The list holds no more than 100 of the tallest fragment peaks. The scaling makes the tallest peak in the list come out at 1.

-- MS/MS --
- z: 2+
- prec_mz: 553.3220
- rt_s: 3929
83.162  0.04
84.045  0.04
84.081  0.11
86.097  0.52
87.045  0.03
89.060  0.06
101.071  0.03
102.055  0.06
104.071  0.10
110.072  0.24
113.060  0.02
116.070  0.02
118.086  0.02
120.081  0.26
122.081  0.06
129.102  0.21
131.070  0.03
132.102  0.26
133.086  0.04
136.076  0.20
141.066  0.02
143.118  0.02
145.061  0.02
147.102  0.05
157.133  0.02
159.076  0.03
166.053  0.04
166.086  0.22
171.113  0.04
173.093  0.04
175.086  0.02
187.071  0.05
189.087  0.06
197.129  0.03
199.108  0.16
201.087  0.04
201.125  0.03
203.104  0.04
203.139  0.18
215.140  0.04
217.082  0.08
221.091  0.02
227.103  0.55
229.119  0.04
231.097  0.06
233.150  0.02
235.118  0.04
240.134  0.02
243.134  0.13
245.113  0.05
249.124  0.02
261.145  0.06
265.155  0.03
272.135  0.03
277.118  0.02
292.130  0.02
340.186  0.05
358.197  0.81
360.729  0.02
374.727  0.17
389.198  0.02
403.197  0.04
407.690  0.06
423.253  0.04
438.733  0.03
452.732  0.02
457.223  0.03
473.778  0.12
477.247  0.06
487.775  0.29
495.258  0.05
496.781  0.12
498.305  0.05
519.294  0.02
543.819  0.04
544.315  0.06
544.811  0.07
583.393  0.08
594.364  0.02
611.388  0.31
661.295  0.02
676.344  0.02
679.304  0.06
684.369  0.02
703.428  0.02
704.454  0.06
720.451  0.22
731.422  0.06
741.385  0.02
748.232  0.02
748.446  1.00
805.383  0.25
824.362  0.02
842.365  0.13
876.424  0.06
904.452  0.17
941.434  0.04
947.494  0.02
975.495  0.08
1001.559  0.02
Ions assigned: 748.446 -> b6, 358.197 -> y3, 227.103 -> internal PE, 86.097 -> imm L/I, 611.388 -> b5, 487.775 -> b8^2, 132.102 -> y1, 110.072 -> imm H, 720.451 -> a6, 374.727 -> b6^2, 199.108 -> internal PE-CO, 243.134 -> y2-H2O, 583.393 -> a5, 544.811 -> precursor-NH3^2, 261.145 -> y2, 544.315 -> precursor-H2O^2, 102.055 -> imm E, 477.247 -> y4-H2O, 731.422 -> b6-NH3, 340.186 -> y3-H2O, 498.305 -> b4, 495.258 -> y4, 84.045 -> imm E-H2O, 235.118 -> internal HP, 423.253 -> b7^2, 229.119 -> internal DI, 201.125 -> internal DI-CO, 272.135 -> b2, 594.364 -> b5-NH3
Plausible peptides:
* RDILIHPEL, probability 99%
Mods: none | Molecular formula: C50H84N14O14 | Calculated monoisotopic mass: 1104.6291 Da | Error: +0.3 ppm | Explained intensity: 57% | Bonds covered: 6 of 8 | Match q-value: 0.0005 | Species: Homo sapiens | Neutral mass: 1104.629 Da

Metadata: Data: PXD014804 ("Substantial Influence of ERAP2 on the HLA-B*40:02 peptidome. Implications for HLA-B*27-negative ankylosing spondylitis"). The biological source of the sample is Homo sapiens. There was no protease digestion in this experiment. Tandem mass spectra were obtained on Q Exactive by means of HCD fragmentation.